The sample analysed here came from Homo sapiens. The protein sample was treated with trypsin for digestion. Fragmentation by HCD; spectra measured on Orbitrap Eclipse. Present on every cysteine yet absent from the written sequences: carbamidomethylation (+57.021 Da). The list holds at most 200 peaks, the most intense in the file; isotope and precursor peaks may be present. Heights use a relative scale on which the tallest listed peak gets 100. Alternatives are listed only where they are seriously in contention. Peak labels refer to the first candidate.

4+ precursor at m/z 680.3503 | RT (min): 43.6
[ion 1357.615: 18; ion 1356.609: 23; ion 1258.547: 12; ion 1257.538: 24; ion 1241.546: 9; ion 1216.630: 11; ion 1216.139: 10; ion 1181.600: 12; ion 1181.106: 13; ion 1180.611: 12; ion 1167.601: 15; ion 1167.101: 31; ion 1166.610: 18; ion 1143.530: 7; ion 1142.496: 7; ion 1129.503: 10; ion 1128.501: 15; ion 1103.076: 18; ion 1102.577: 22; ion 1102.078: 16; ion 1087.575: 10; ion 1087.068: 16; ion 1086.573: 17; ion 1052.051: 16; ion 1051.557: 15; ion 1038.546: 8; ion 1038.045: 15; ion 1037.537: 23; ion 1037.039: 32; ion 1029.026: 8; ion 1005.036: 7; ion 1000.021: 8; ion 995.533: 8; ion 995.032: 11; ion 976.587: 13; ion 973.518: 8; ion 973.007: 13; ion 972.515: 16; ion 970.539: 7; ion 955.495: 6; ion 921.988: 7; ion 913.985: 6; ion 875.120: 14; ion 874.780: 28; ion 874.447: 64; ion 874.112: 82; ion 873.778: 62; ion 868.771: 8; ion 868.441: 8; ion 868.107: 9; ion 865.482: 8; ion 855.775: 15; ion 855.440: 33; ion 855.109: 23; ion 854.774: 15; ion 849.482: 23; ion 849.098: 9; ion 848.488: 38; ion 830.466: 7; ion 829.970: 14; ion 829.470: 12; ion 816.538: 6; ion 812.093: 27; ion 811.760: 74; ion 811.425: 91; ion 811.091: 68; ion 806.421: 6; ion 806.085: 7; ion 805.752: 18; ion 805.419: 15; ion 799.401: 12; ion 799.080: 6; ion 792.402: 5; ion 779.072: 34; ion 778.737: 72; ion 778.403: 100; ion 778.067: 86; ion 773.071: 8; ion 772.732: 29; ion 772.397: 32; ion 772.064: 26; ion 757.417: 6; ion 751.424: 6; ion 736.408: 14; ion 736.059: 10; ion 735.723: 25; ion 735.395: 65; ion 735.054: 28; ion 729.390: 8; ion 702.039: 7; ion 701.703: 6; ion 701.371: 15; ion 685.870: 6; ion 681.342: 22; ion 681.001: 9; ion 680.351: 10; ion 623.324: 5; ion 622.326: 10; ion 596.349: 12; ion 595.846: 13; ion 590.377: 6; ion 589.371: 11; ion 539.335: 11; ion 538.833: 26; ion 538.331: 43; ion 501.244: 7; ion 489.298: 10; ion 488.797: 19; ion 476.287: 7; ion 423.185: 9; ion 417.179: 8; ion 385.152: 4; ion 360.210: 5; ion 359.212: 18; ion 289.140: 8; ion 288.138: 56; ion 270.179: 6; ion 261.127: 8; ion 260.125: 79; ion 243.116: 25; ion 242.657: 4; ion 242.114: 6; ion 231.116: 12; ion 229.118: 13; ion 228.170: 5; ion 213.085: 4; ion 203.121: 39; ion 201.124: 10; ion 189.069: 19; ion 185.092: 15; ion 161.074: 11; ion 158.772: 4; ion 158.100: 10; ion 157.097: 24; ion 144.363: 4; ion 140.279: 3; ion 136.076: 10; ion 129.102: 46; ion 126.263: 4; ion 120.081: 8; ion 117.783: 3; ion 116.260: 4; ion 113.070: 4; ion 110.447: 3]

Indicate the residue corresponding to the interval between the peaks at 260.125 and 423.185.
Observed difference: 163.060. Matching residue: tyrosine (Y). Residue mass: 163.063.

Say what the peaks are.
m/z 260.125: y3
m/z 423.185: y4
m/z 622.326: y6
m/z 848.488: y8
m/z 976.587: y9
m/z 488.797: y9²⁺
m/z 538.331: y10²⁺
m/z 595.846: y11²⁺
m/z 751.424: y14²⁺
m/z 829.470: y15²⁺
m/z 1051.557: y19²⁺
m/z 701.371: y19³⁺
m/z 1102.078: y20²⁺
m/z 735.054: y20³⁺
m/z 1166.610: y21²⁺
m/z 778.067: y21³⁺
m/z 1216.139: y22²⁺
m/z 811.091: y22³⁺
m/z 854.774: y23³⁺
m/z 873.778: y24³⁺
m/z 157.097: b2
m/z 288.138: b3
m/z 242.114: y3-H2O
m/z 129.102: a2
m/z 680.351: precursor⁴⁺
m/z 161.074: internal GM-CO
m/z 185.092: internal PS
m/z 189.069: internal GM
m/z 201.124: internal VE-CO
m/z 203.121: internal MV-CO
m/z 228.170: internal VK
m/z 229.118: internal VE
m/z 231.116: internal MV
m/z 417.179: internal GMVE
m/z 476.287: internal IKAY
m/z 136.076: immonium Y
m/z 261.127: y3 isotope
m/z 289.140: b3 isotope
m/z 489.298: y9²⁺ isotope
m/z 538.833: y10²⁺ isotope
m/z 539.335: y10²⁺ 2nd isotope
m/z 596.349: y11²⁺ isotope
m/z 623.324: y6 isotope
m/z 701.703: y19³⁺ isotope
m/z 702.039: y19³⁺ 2nd isotope
m/z 735.395: y20³⁺ isotope
m/z 735.723: y20³⁺ 2nd isotope
m/z 736.059: y20³⁺ 3rd isotope
m/z 778.403: y21³⁺ isotope
m/z 778.737: y21³⁺ 2nd isotope
m/z 779.072: y21³⁺ 3rd isotope
m/z 811.425: y22³⁺ isotope
m/z 811.760: y22³⁺ 2nd isotope
m/z 812.093: y22³⁺ 3rd isotope
m/z 829.970: y15²⁺ isotope
m/z 830.466: y15²⁺ 2nd isotope
m/z 855.109: y23³⁺ isotope
m/z 855.440: y23³⁺ 2nd isotope
m/z 855.775: y23³⁺ 3rd isotope
m/z 874.112: y24³⁺ isotope
m/z 874.447: y24³⁺ 2nd isotope
m/z 874.780: y24³⁺ 3rd isotope
m/z 1052.051: y19²⁺ isotope
m/z 1102.577: y20²⁺ isotope
m/z 1103.076: y20²⁺ 2nd isotope

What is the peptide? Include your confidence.
VGMVETNSQDRPVDDVKIIKAYPSG
Match probability: 99%

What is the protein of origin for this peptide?
Peptidyl-prolyl cis-trans isomerase-like 1 (PPIL1, Q9Y3C6), residues 142 to 166.

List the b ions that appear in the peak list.
b2 and b3.

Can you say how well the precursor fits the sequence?
A theoretical m/z of 680.3496 puts the error at +1.0 ppm.